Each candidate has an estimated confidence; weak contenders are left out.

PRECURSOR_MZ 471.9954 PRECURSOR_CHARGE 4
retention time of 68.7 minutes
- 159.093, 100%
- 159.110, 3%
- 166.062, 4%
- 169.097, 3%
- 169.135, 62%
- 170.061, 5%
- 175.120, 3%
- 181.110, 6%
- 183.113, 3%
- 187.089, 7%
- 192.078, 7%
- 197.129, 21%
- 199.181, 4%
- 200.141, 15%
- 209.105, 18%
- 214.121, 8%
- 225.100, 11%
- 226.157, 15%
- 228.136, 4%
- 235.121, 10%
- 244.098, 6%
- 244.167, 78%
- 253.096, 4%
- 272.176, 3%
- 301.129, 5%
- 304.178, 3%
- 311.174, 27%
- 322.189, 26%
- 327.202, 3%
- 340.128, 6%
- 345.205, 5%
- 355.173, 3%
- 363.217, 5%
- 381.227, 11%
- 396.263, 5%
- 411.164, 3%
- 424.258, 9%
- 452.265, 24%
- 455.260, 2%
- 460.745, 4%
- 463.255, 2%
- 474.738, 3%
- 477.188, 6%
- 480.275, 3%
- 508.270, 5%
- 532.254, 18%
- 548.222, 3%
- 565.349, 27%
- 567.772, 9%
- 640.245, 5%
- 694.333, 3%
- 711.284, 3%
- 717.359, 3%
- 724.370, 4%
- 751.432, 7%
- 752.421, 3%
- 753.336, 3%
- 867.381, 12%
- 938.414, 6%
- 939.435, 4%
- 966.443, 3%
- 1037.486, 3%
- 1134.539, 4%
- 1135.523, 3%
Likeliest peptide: PVNLYHSHDAWLAHPK (confidence 0.99)
Mods: none | Formula: C88H125N25O22 | Explained intensity: 82% | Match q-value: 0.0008 | Termini: one end was not made by the enzyme
Peak identities: 159.093 imm(W), 169.135 a2, 181.110 internal AH-CO, 197.129 b2, 200.141 internal NL-CO, 209.105 internal AH, 214.121 internal VN, 225.100 internal HS, 226.157 y2-H2O, 228.136 internal NL, 235.121 internal HP, 244.167 y2, 253.096 internal HD, 301.129 internal YH, 311.174 b3, 322.189 internal LAH, 327.202 internal VNL, 340.128 internal SHD, 355.173 b9+++, 363.217 y3-H2O, 381.227 y3, 396.263 a4, 411.164 internal SHDA, 424.258 b4, 452.265 y4, 474.738 b8++, 477.188 internal HSHD, 508.270 internal WLAH, 532.254 b9++, 565.349 y5, 567.772 b10++, 717.359 b12++, 751.432 y6, 1134.539 b10

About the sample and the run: Taxon: Bombyx mori. Cryo-milled whole animals lysed in LDS/DTT, short NuPAGE gel run, in-gel trypsin digestion, C18 StageTips; 50 cm C18 nanoLC, Orbitrap Exploris 480, positive mode, top-20 DDA; MaxQuant LFQ. Recorded for this sample: material: whole animal; time: egg, freshly laid (white); stage: egg. Protease for the digest: trypsin. Precursors were fragmented using HCD; instrument: Orbitrap Exploris 480.